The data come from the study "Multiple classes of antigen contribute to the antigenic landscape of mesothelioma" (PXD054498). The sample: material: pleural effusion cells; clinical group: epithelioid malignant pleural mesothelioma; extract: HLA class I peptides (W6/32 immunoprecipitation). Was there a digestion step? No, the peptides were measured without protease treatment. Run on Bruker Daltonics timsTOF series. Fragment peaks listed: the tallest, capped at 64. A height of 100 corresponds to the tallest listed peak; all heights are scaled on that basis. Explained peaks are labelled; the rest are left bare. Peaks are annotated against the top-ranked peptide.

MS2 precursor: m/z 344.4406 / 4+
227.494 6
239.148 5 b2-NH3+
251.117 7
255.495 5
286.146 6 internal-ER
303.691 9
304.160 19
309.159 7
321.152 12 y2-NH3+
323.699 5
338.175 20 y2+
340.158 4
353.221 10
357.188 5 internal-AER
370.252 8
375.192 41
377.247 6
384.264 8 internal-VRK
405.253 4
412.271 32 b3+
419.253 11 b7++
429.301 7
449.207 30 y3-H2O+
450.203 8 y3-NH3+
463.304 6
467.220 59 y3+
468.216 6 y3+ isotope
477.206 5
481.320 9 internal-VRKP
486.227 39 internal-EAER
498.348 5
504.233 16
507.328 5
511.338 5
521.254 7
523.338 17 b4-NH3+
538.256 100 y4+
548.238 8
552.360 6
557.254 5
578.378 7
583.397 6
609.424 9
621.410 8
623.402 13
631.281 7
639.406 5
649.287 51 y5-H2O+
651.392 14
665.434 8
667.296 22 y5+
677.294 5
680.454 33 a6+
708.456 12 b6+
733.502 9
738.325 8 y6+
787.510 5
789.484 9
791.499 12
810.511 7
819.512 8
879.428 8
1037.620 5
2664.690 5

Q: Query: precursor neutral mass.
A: By the relation M = (m/z − 1.00728) × 4, M is 1373.733 Da.

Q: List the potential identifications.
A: RVRKPAEAERY, probability 0.99

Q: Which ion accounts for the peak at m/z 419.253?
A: Identity of m/z 419.253: b7++ - the first 7 residues (RVRKPAE), charge 2+.

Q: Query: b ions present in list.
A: b3, b6 and b7.

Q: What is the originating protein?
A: Flotillin-1 (FLOT1, O75955), residues 282 to 292.

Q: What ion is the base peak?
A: The signal at m/z 538.256 is annotated y4+: the last 4 residues (AERY), charge 1+.